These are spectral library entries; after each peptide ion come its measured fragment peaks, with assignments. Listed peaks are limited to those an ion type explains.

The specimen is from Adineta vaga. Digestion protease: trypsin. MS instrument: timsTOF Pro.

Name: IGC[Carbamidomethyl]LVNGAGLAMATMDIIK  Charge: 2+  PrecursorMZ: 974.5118
331.144   100 b3
430.215   60 internal GC[Carbamidomethyl]LV
543.295   72 b5
640.304   27 b6-NH3
657.337   50 b6
720.396   100 y6
768.369   68 b8-NH3
785.398   83 b8
791.431   69 y7
842.417   35 b9
922.479   55 y8
966.003   51 prec-NH3(2+)
993.515   98 y9
1163.618   55 y11
1291.674   88 y13
Match confidence: 99%